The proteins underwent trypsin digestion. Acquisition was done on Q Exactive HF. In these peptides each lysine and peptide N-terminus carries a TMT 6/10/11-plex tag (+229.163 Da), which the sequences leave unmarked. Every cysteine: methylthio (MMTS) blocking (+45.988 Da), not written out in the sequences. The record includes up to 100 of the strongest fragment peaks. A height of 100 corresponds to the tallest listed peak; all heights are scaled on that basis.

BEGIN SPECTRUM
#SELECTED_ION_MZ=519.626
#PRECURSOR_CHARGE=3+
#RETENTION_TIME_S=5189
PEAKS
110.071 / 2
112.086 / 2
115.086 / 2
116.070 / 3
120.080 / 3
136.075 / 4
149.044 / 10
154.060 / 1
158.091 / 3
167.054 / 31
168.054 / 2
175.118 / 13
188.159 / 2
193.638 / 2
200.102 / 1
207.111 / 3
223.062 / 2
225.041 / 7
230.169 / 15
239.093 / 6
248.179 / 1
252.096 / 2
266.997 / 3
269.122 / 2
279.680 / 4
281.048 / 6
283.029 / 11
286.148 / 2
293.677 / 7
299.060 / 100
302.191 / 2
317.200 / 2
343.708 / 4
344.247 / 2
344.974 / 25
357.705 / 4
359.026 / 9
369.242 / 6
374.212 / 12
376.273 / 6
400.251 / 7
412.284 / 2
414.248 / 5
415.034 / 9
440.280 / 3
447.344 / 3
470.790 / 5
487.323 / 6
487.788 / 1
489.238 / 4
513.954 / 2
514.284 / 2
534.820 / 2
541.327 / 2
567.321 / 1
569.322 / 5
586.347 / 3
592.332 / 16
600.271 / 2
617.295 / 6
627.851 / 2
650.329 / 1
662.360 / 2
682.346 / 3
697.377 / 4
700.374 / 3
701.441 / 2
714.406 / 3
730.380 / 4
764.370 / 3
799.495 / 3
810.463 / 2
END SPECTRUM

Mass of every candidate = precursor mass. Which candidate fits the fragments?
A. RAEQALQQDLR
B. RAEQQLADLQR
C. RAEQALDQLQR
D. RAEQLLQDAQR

Option: D; peptide: RAEQLLQDAQR.

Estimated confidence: very strong
Explained peaks:
mz,ion
175.118,y1
374.212,y3
489.238,y4
617.295,y5
730.380,y6
193.638,b1^2
586.347,b3
293.677,b3^2
714.406,b4
357.705,b4^2
414.248,b5^2
470.790,b6^2
534.820,b7^2
592.332,b8^2
627.851,b9^2
158.091,y1-17
286.148,y2-17
600.271,y5-17
440.280,b2-17
569.322,b3-17
697.377,b4-17
810.463,b5-17
513.954,precursor-17^3
112.086,Imm-R-17
230.169,cleaved tag
514.284,precursor-17^3 iso1